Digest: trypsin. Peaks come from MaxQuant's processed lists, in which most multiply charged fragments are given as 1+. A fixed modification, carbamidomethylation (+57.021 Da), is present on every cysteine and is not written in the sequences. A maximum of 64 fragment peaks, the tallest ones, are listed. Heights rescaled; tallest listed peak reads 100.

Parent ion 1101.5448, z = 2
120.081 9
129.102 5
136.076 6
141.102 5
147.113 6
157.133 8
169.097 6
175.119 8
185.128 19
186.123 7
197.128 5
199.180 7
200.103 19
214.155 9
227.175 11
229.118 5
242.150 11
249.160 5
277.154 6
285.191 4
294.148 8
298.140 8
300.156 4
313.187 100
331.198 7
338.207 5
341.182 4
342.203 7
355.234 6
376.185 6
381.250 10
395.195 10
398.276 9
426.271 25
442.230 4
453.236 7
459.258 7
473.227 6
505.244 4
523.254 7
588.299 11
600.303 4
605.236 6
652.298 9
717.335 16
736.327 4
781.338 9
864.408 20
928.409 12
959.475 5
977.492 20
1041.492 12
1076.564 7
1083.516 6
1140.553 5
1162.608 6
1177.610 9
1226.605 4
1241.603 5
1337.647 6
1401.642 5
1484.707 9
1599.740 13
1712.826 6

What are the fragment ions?
y1 +K 147.113
y2 +M(ox) 294.148
y3 +T 395.195
y4 +Q 523.254
y5 +E 652.298
y6 +E 781.338
y7 +F 928.409
y8 +L 1041.492
y9 +V 1140.553
y10 +T 1241.603
y11 +C 1401.642
b2 +IA 185.128
b3 +Q 313.187
b4 +L 426.271
y1-18 129.102
y3-64 331.198
y4-64 459.258
y4-18 505.244
y5-64 588.299
y7-64 864.408
y8-64 977.492
y9-64 1076.564
y10-64 1177.610
y11-64 1337.647
y12-64 1484.707
y13-64 1599.740
y14-64 1712.826
a2 157.133
a3 285.191
a4 398.276
internal LL-28 199.180
internal AQ 200.103
internal QL-28 214.155
internal LL 227.175
internal LD 229.118
internal QL 242.150
internal LLD 342.203
internal QLL 355.234
internal LDF 376.185
imm(F) 120.081

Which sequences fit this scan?
1. IAQLLDFCTVLFEEQTM(ox)K (confidence 0.99)